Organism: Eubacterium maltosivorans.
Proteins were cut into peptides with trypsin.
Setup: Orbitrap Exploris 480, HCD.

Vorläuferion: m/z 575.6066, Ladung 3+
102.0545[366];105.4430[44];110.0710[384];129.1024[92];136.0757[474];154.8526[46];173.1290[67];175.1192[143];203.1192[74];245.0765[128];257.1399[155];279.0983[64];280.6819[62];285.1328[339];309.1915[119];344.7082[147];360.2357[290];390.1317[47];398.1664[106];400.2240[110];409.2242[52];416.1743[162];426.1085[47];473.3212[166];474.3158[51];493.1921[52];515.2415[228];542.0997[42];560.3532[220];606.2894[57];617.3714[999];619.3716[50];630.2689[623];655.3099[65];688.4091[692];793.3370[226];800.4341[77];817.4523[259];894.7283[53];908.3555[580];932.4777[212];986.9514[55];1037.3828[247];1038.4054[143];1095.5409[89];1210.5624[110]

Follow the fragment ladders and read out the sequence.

The precursor appears at m/z 575.6066 with charge 3+; its neutral mass is 1723.798 Da.

y series from the C-terminal end, starting value H2O + H+ (19.018):
y1 175.1192: +156.1014 = R
y3 360.2357: +185.1165 = a gap (could be G + K, in either order)
y4 473.3212: +113.0855 = L/I
y5 560.3532: +87.0320 = S
y6 617.3714: +57.0182 = G
y7 688.4091: +71.0377 = A
y8 817.4523: +129.0432 = E
y9 932.4777: +115.0254 = D
y10 1095.5409: +163.0632 = Y
y11 1210.5624: +115.0215 = D
Delta (MH+ - last y): 514.24 = a stretch of undetermined residues

b ions read from the N-terminal end; the starting point is a proton (1.007):
b2 285.1328: +284.1255 = a gap (could be F + H, in either order)
b3 416.1743: +131.0415 = M
b4 515.2415: +99.0672 = V
b5 630.2689: +115.0274 = D
b6 793.3370: +163.0681 = Y
b7 908.3555: +115.0185 = D
b8 1037.3828: +129.0273 = E

Putting the steps together: [gap 284.1255]MVDYDEAGSL[gap 185.1165]R. This is not a full sequence. Read L as L or I.

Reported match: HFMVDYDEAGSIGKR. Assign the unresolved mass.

HF accounts for the 284.1255 gap (calc. 284.127).
GK accounts for the 185.1165 gap (calc. 185.116).
Total: 1723.799 Da calculated, 1723.798 Da from the precursor.

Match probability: 0.99
Ions assigned:
- 102.0545: immonium E
- 110.0710: immonium H
- 136.0757: immonium Y
- 175.1192: y1
- 245.0765: int(DE)
- 257.1399: a2
- 279.0983: int(DY)
- 280.6819: y5++
- 285.1328: b2
- 309.1915: y6++
- 344.7082: y7++
- 360.2357: y3
- 398.1664: b3-H2O
- 400.2240: y8-H2O++
- 409.2242: y8++
- 416.1743: b3
- 473.3212: y4
- 493.1921: int(VDYD)
- 515.2415: b4
- 560.3532: y5
- 617.3714: y6
- 630.2689: b5
- 655.3099: y12++
- 688.4091: y7
- 793.3370: b6
- 800.4341: y8-NH3
- 817.4523: y8
- 908.3555: b7
- 932.4777: y9
- 1037.3828: b8
- 1095.5409: y10
- 1210.5624: y11